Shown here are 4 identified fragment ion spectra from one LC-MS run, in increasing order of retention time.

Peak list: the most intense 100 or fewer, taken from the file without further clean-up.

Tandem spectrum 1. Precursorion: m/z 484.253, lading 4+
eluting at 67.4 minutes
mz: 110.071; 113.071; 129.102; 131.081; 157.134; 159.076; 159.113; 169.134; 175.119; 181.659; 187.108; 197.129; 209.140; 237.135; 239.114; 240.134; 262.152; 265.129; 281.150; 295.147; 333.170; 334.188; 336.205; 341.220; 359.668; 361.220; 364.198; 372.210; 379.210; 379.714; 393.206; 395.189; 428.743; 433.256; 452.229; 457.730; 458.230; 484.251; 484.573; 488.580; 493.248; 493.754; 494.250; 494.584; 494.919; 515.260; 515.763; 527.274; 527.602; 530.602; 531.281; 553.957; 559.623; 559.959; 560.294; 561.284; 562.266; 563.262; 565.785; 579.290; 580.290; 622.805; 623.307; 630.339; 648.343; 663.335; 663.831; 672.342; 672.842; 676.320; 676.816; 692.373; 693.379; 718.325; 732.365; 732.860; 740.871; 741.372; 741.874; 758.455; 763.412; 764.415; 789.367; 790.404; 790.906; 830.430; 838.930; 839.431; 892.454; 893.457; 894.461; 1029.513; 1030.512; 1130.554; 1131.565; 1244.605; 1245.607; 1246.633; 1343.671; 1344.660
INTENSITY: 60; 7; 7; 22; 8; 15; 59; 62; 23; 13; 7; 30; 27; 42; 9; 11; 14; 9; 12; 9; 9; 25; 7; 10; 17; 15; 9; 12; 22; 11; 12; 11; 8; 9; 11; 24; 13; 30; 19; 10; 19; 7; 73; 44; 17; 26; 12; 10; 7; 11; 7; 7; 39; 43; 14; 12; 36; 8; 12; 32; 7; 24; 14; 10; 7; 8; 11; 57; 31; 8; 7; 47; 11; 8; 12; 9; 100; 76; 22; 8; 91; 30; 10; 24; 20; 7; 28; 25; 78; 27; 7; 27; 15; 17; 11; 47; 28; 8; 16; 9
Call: ASVPVHVNTHEALW[+31.9898]VSR
Chance of being right: 90%
Precursor neutral mass: 1932.983 Da
Order not shown by the fragments: A1-S2
Assignments:
y12²⁺ 740.871
y6 763.412
y7 892.454
y12²⁺ 13C 741.372
y12³⁺ 494.250
internal VP-CO 169.134
imm. H 110.071
internal SV-CO 159.113
y11²⁺ 672.342
y5 692.373
y10 1244.605
y12³⁺ 13C 494.584
y14³⁺ 13C 559.959
internal VH 237.135
y14³⁺ 559.623
y4-NH3 562.266
y4 579.290
y11²⁺ 13C 672.842
internal VP 197.129
prec⁴⁺ 484.251
y6 13C 764.415
y10 13C 1245.607
y14²⁺ 838.930
y7 13C 893.457
y8 1029.513
internal VH-CO 209.140
y8²⁺ 515.260
internal PVH 334.188
y14²⁺ 13C 839.431
y10²⁺ 622.805
y13²⁺ 790.404
y1 175.119
y12²⁺ 13C2 741.874
a2 131.081
y13²⁺ 13C 790.906
y12³⁺ 13C2 494.919
y9 1130.554
y11 1343.671
y8 13C 1030.512
y3 361.220
b2 159.076
y10²⁺ 13C 623.307
y2 262.152
y14³⁺ 13C2 560.294
y8²⁺ 13C 515.763
y9²⁺ 565.785
y4-H2O 561.284
y11-NH3²⁺ 663.831
y5 13C 693.379
b3-H2O 240.134
y9 13C 1131.565
internal HVNT 452.229
y13³⁺ 527.274
internal VPVH 433.256
internal TH 239.114
y11-H2O²⁺ 663.335
internal PVHVNT 648.343
y7 13C2 894.461
internal SV 187.108
internal VHV 336.205
y4 13C 580.290

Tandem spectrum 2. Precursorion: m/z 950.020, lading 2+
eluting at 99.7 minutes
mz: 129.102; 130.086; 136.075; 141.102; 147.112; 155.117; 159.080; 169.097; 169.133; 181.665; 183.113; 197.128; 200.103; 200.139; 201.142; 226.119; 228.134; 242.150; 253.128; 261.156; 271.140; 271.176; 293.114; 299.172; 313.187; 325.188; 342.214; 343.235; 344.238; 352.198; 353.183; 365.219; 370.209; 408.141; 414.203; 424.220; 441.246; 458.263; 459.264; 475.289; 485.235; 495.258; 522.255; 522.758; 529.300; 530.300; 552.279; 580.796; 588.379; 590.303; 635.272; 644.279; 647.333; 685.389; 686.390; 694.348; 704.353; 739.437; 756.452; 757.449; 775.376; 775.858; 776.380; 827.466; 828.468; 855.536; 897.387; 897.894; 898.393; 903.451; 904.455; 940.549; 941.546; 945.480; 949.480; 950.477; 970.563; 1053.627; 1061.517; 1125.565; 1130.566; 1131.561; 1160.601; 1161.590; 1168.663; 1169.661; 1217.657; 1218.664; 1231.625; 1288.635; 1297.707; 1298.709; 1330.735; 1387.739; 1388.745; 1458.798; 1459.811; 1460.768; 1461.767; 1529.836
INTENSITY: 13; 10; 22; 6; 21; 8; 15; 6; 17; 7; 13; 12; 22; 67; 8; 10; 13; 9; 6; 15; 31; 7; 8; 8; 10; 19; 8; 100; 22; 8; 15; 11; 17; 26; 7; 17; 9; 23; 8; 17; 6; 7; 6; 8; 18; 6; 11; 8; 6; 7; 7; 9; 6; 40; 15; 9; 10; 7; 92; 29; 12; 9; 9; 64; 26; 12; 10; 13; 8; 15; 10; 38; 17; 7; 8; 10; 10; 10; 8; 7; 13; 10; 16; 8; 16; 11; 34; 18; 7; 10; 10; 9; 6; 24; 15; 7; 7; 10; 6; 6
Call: QAAVAAGIGW[+3.9949]DVPALTINK
Chance of being right: 90%
Precursor neutral mass: 1898.025 Da
Order not shown by the fragments: Q1-A2, G9-W10, P13-A14, T16-I17
Assignments:
y7 756.452
y13-H2O²⁺ 685.389
y11 1217.657
b3 271.140
y7 13C 757.449
y13 1387.739
y4-NH3 458.263
b2 200.103
y1 147.112
y11 13C 1218.664
b5-NH3 424.220
b4 370.209
y4 475.289
y13 13C 1388.745
y2 261.156
b4-NH3 353.183
y1-H2O 129.102
internal GIG 228.134
y8 855.536
b7-NH3 552.279
y1-NH3 130.086
y9 970.563
internal AAVA 313.187
internal AAV 242.150
b5 441.246
b4-H2O 352.198
internal VAAG 299.172
y4-NH3 13C 459.264
a4 342.214
y14 1458.798
y7-NH3 739.437
b6-NH3 495.258
b12-H2O 1125.565
y14 13C 1459.811
y15 1529.836
b3-H2O 253.128
y12 1330.735
y5 588.379

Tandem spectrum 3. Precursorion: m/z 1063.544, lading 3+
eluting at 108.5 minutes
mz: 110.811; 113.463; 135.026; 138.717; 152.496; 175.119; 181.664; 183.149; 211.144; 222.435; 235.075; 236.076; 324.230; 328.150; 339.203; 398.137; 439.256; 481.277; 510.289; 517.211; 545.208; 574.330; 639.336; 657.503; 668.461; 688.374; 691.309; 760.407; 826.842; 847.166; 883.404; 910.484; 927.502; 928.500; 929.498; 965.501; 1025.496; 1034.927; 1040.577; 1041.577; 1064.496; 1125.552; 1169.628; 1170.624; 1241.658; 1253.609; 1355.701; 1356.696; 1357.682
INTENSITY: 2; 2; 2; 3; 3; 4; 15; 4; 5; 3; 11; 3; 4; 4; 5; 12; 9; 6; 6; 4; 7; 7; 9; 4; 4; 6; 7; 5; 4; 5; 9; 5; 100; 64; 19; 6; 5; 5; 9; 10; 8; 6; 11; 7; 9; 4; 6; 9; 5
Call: SM[+15.9949]YFPGAIAAVQGEAPLLDAEIPAANGVATAR at M+1
Chance of being right: 90%
Precursor neutral mass: 3187.610 Da (M+1 peak)
Order not shown by the fragments: S1-M2, P5-I8, A9-L18, D19-A20, P23-A25, G27-A31
Assignments:
y10 927.502
y10 13C 928.500
y10 13C2 929.498
b3 398.137
y12 1169.628
b2 235.075
y11 13C 1041.577
b8 883.404
internal PLLD 439.256
y11 1040.577
internal PLLDAE 639.336
y14 13C 1356.696
y6 574.330
y12 13C 1170.624
b4 545.208
internal PLLDA 510.289
y14 1355.701
y7 688.374
internal PGAIAA 481.277
internal PGAI 339.203
y10-NH3 910.484
internal PL 211.144
y1 175.119
internal PL-CO 183.149
a4 517.211
internal PLL 324.230
b2 13C 236.076

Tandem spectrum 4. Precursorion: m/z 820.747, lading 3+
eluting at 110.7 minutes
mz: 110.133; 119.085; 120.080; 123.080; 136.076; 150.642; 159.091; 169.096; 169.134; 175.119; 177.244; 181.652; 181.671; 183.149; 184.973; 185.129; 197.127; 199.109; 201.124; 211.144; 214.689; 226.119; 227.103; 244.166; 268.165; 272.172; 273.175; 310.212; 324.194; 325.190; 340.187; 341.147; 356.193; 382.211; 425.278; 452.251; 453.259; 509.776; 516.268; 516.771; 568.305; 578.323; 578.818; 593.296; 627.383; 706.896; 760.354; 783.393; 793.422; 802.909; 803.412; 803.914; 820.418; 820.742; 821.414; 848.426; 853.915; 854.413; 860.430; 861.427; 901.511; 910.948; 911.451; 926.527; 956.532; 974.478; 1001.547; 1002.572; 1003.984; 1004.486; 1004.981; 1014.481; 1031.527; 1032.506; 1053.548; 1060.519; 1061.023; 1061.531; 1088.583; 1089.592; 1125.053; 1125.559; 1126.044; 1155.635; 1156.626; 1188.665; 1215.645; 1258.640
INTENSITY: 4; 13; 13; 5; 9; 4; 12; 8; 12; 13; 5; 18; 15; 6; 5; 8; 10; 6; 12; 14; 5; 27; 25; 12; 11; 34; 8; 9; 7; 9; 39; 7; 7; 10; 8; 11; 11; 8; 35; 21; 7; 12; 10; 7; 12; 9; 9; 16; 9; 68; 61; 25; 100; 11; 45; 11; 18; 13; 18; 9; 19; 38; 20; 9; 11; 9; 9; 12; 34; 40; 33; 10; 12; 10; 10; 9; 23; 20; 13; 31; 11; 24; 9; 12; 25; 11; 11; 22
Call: LPEIWTDPLTFDPERFTEPR at M+1
Chance of being right: 90%
Precursor neutral mass: 2459.219 Da (M+1 peak)
Order not shown by the fragments: L1-P2, P8-D12, P13-E18
Assignments:
prec³⁺ 820.418
y13²⁺ 802.909
y13²⁺ 13C 803.412
y16²⁺ 13C 1004.486
b3 340.187
y15²⁺ 910.948
y8²⁺ 516.268
y16²⁺ 1003.984
y2 272.172
y16²⁺ 13C2 1004.981
y13²⁺ 13C2 803.914
y18²⁺ 13C 1125.559
y17²⁺ 13C 1061.023
y8²⁺ 13C 516.771
y15²⁺ 13C 911.451
y17²⁺ 13C2 1061.531
y14²⁺ 860.430
b2 211.144
imm. F 120.080
y1 175.119
imm. W 159.091
y8 1031.527
y18²⁺ 1125.053
y17²⁺ 1060.519
y2 13C 273.175
a2 183.149

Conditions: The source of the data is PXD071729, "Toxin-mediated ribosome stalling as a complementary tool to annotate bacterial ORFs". The sample comes from Mycobacterium tuberculosis H37Rv. Cultures induced with anhydrotetracycline 36 h, labelled with azidohomoalanine 12 h; newly synthesized proteins captured on alkyne click-chemistry resin, on-column trypsin digestion; label-free LC-MS/MS on Orbitrap Eclipse. Digested with trypsin. MS instrument: Orbitrap Eclipse.